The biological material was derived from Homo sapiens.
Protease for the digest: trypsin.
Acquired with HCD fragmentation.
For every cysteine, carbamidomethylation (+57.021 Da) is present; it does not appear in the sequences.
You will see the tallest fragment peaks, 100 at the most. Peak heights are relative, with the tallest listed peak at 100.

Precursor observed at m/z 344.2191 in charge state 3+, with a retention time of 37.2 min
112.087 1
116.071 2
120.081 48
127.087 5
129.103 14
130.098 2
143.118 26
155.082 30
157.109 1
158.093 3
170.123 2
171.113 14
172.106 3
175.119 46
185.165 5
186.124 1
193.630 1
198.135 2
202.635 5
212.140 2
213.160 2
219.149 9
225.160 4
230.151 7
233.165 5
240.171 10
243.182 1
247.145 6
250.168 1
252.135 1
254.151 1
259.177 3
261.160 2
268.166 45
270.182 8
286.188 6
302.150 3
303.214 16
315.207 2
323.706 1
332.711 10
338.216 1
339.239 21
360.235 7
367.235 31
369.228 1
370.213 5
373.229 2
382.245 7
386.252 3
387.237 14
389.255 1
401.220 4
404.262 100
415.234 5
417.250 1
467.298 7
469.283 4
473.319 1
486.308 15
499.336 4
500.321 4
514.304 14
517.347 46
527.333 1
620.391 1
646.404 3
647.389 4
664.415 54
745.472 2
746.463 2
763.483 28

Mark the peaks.
| m/z | ion |
|---|---|
| 175.119 | y1 +R |
| 303.214 | y2 +K |
| 404.262 | y3 +T |
| 202.635 | y3++ |
| 517.347 | y4 +I |
| 259.177 | y4++ |
| 664.415 | y5 +F |
| 332.711 | y5++ |
| 763.483 | y6 +V |
| 382.245 | y6++ |
| 467.298 | y8++ +GI |
| 155.082 | b2 +PG |
| 268.166 | b3 +I |
| 367.235 | b4 +V |
| 514.304 | b5 +F |
| 157.109 | y1-H2O |
| 158.093 | y1-NH3 |
| 286.188 | y2-NH3 |
| 386.252 | y3-H2O |
| 387.237 | y3-NH3 |
| 193.630 | y3-H2O++ |
| 499.336 | y4-H2O |
| 500.321 | y4-NH3 |
| 646.404 | y5-H2O |
| 647.389 | y5-NH3 |
| 323.706 | y5-H2O++ |
| 745.472 | y6-H2O |
| 746.463 | y6-NH3 |
| 127.087 | a2 |
| 240.171 | a3 |
| 339.239 | a4 |
| 486.308 | a5 |
| 338.216 | parent-H2O+++ |
| 143.118 | int(GI-CO) |
| 171.113 | int(GI) |
| 185.165 | int(IV-CO) |
| 212.140 | int(TK-H2O) |
| 213.160 | int(IV) |
| 219.149 | int(VF-CO) |
| 230.151 | int(TK) |
| 233.165 | int(FI-CO) |
| 247.145 | int(VF) |
| 261.160 | int(FI) |
| 270.182 | int(GIV) |
| 417.250 | int(GIVF) |
| 112.087 | immonium R-NH3 |
| 120.081 | immonium F |

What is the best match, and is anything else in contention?
PGIVFITKR
Assignment confidence: 99%
Alternative assignments: none close

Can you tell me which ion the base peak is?
The peak at m/z 404.262 comes from y3, that is, the last 3 residues (TKR), charge 1+.

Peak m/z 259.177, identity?
m/z 259.177, ion y4++, the last 4 residues (ITKR), charge 2+.

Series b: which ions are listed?
b2, b3, b4 and b5.

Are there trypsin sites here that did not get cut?
1, on the C-terminal side of K8.